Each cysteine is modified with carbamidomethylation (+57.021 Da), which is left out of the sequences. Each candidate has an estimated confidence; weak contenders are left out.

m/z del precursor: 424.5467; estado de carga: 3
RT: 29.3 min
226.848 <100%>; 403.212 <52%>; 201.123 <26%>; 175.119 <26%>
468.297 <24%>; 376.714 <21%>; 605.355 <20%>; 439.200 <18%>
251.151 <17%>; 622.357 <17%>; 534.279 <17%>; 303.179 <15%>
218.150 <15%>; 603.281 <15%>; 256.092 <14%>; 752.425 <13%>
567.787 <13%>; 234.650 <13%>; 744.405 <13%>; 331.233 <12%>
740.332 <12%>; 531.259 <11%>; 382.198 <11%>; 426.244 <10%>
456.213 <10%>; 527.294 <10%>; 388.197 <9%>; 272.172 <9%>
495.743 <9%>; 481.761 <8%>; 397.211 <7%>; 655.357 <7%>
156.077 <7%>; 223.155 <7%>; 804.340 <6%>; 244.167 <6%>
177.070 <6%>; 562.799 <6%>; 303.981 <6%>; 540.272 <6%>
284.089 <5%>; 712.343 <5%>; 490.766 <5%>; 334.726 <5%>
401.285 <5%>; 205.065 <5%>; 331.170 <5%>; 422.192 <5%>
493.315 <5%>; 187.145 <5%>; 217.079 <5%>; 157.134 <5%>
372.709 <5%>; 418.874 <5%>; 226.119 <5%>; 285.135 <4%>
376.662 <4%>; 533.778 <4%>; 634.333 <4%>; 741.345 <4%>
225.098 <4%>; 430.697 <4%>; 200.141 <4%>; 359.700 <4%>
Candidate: M[+15.9949]GSEVFHHLAK
Certainty: high, 99%
Modifications: oxidation on M1
Bonds covered: 9 of 10
Species: Escherichia coli
Neutral mass: 1270.618 Da
Stretches of unproven order: A10-K11
Matched peaks:
177.070 a(2)
200.141 y(2)-H2O
201.123 y(2)-NH3
205.065 b(2)
218.150 y(2)
234.650 y(4)^2+
303.179 y(5)^2+
331.233 y(3)
376.714 y(6)^2+
403.212 precursor-CH4SO^3+
418.874 precursor-NH3^3+
422.192 int. FHH
426.244 y(7)^2+
468.297 y(4)
481.761 y(8)-H2O^2+
490.766 y(8)^2+
534.279 y(9)^2+
562.799 y(10)^2+
603.281 b(6)-CH4SO
605.355 y(5)
740.332 b(7)-CH4SO
752.425 y(6)
804.340 b(7)

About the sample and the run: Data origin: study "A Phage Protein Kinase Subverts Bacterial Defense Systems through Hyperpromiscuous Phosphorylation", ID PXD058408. Biological source: Escherichia coli. Sample details: material: cells. The protein sample was treated with trypsin for digestion. Fragment ions were generated by HCD.